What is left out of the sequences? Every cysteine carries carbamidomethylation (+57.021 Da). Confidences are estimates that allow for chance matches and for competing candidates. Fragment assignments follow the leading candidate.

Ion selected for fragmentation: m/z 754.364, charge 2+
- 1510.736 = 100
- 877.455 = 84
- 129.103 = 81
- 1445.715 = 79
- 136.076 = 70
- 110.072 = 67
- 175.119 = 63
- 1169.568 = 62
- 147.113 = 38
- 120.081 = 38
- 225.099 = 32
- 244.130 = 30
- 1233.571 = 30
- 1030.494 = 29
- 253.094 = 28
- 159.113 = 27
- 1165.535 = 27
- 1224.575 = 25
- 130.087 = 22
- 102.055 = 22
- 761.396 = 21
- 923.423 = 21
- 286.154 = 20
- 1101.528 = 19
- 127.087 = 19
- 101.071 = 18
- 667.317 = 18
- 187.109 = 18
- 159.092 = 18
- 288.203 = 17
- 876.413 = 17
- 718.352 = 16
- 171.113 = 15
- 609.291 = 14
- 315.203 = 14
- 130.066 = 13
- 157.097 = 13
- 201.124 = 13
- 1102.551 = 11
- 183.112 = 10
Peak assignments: 175.119 [y1] | 288.203 [y2] | 761.396 [y6] | 876.413 [y7] | 1165.535 [y10] | 187.109 [b2] | 244.130 [b3] | 1030.494 [y9-CH4SO] | 159.113 [a2] | 102.055 [Imm-E]
Interpretation: SVGVAAM(ox)DMVNEIR
Assignment confidence: confident, 99%
Runners-up: -
Modified residues: oxidation on M7
Molecular formula: C61H106N18O22S2
Calculated monoisotopic mass: 1506.7170 Da
Matched intensity: 21%
Bond coverage: 7 of 13
Residues whose order the peaks leave open: S1-V2, A5-M7, M9-E12

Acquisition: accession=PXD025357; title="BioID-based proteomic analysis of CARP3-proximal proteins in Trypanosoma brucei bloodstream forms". The sample is from Trypanosoma brucei. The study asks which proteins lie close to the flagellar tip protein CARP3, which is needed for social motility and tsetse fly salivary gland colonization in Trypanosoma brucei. The sample: material: cells; time: bloodstream form. The digestion used trypsin. Measurements were performed with Q Exactive as the instrument. Multiply charged fragments may be listed at their singly charged m/z, since the data were charge-deconvoluted.